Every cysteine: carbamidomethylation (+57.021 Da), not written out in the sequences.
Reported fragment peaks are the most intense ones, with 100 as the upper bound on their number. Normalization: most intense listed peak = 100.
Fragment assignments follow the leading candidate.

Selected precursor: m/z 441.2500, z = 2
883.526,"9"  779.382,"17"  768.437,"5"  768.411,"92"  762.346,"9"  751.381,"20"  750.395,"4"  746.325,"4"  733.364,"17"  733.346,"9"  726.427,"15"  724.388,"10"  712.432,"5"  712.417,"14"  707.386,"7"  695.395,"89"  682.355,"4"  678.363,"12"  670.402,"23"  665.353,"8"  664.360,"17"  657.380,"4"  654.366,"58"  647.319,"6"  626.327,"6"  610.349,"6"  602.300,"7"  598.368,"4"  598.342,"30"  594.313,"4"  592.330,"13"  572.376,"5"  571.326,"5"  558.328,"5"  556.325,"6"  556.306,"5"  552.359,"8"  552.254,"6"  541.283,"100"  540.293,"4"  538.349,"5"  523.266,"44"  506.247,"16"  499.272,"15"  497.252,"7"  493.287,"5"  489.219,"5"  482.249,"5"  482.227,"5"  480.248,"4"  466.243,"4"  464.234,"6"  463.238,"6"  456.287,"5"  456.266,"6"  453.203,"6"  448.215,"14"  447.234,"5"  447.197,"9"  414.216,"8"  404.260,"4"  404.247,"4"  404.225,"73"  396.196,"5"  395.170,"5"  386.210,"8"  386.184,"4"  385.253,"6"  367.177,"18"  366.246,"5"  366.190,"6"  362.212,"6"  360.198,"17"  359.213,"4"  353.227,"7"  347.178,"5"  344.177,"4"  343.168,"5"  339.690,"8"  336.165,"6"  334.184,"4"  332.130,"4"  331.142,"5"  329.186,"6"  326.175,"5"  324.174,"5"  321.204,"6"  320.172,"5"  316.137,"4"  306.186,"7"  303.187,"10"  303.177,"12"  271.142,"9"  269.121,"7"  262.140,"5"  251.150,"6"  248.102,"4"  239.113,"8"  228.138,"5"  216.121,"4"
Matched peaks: 303.177 y2, 404.225 y3, 541.283 y4, 271.142 y4^2+, 654.366 y5, 768.411 y6, 228.138 b2, 707.386 b6, 386.210 y3-H2O, 523.266 y4-H2O, 262.140 y4-H2O^2+, 750.395 y6-H2O, 751.381 y6-NH3, 466.243 internal NLHT
Proposed peptides: {"INLHTQR": "99%"}
PTMs: none; Theoretical neutral mass: 880.4879 Da; Error: -2.8 ppm; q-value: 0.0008; Observed mass: 880.485 Da; Residues whose order the peaks leave open: none

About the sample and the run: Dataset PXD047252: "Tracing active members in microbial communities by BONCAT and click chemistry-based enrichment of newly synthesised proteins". The study covers Saccharomyces cerevisiae and Escherichia coli str. K-12 substr. W3110. Cleavage enzyme: trypsin. Measured on Bruker Daltonics timsTOF series.